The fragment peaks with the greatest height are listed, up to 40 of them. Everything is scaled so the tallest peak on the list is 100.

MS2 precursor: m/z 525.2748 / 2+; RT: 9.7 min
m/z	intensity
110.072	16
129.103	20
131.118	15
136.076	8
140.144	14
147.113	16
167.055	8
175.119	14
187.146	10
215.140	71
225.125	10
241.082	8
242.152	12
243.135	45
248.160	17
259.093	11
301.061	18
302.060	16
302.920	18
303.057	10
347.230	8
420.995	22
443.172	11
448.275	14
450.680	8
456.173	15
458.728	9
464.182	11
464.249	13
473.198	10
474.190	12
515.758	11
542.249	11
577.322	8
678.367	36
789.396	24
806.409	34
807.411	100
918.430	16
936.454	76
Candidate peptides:
1) IEETETVTK (confidence 99%)
Mods: none; Elemental formula: C44H76N10O19; Explained intensity: 58%; Bond coverage: 8 of 8; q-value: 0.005; Species: Homo sapiens; Measured neutral mass: 1048.535 Da; Specificity: one end was not made by the enzyme; Order not fixed by the main ion series: none
Peak annotations:
- 129.10: y1-H2O
- 147.11: y1
- 215.14: a2
- 225.13: b2-H2O
- 241.08: int(EE-H2O)
- 243.14: b2
- 248.16: y2
- 259.09: int(EE)
- 347.23: y3
- 448.28: y4
- 577.32: y5
- 678.37: y6
- 789.40: y7-H2O
- 807.41: y7
- 936.45: y8

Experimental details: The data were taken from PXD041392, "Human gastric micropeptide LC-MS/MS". Taxon: Homo sapiens. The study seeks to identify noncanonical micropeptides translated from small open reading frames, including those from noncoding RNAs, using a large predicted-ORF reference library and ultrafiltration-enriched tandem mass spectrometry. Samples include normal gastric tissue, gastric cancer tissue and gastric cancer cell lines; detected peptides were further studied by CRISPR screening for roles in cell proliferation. The protease here was trypsin. Which instrument? Orbitrap Fusion Lumos.